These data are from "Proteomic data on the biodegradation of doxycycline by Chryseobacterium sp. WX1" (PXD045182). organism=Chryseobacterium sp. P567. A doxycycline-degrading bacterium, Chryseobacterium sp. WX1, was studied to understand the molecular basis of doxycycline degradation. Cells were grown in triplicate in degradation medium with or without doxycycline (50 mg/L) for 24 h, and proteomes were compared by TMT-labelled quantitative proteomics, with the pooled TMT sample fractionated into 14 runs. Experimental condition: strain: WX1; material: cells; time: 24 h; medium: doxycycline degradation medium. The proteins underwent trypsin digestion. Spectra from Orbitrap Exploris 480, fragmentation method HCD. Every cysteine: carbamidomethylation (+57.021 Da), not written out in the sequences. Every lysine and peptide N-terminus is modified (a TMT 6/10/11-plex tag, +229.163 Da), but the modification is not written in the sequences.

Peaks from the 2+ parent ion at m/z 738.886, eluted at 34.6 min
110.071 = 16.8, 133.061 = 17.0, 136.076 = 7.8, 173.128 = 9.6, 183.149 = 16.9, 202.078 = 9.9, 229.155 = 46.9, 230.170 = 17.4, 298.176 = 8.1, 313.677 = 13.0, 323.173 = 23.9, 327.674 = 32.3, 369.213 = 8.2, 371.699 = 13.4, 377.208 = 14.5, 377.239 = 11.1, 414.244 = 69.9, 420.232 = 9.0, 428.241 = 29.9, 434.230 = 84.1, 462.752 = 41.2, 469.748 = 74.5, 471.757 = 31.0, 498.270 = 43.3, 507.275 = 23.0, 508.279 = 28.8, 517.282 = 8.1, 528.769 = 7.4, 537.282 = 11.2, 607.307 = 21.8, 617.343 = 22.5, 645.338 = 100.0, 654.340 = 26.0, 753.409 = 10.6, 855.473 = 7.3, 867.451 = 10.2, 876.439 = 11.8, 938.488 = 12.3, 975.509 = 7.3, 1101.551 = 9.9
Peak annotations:
  229.155 y2
  517.282 b3
  654.340 b4
  753.409 b5
  377.208 b5(2+)
  867.451 b6
  434.230 b6(2+)
  938.488 b7
  469.748 b7(2+)
  1101.551 b8
  110.071 Imm-H
  136.076 Imm-Y
  230.170 whole tag
Possible identities:
* ETGHVNAYFPL [0.99]
PTMs: only the fixed ones
Elemental formula: C66[13C]4H102N15[15N]O19
Calculated mass: 1475.7612 Da
Matched intensity: 35%
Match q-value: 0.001
Measured neutral mass: 1475.757 Da
Cleavage: one end was not made by the enzyme
Stretches of unproven order: E1-G3, P10-L11